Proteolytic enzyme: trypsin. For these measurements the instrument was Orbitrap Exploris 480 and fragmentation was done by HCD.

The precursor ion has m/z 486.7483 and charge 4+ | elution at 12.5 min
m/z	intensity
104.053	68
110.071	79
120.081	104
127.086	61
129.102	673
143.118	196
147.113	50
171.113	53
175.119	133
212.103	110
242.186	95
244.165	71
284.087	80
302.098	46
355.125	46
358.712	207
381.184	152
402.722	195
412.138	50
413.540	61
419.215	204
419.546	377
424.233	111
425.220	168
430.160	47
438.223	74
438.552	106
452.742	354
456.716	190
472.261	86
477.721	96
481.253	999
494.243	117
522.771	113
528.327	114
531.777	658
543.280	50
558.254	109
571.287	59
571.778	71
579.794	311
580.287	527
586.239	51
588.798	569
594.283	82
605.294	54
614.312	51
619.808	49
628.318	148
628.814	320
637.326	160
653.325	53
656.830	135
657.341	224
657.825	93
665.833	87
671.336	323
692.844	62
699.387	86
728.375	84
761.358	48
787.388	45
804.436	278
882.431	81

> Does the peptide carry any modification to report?
Negative.

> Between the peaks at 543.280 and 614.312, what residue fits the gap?
A difference of 71.032 is observed; it matches alanine (A), residue mass 71.037.

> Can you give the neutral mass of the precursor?
1942.964 Da [(m/z − 1.00728) × 4].

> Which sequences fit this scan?
LKEGDAGPNTGGMGAVASRR
Confidence in the match: 98%
Competing matches: nothing close

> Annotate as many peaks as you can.
M immonium = 104.053 | internal AV-CO = 143.118 | internal AV = 171.113 | y1 = 175.119 | internal PN = 212.103 | b2 = 242.186 | internal EGD-H2O = 284.087 | internal EGD = 302.098 | y7^2 = 358.712 | y8^2 = 424.233 | y13^3 = 425.220 | y9^2 = 452.742 | y4-NH3 = 472.261 | y10^2 = 481.253 | y11-H2O^2 = 522.771 | y11^2 = 531.777 | b5 = 543.280 | y12-H2O^2 = 579.794 | y12-NH3^2 = 580.287 | y12^2 = 588.798 | b6 = 614.312 | y13-H2O^2 = 628.318 | y13-NH3^2 = 628.814 | y13^2 = 637.326 | b7-H2O = 653.325 | y14-H2O^2 = 656.830 | y14^2 = 665.833 | b7 = 671.336 | y15-NH3^2 = 692.844 | y7-NH3 = 699.387 | b9 = 882.431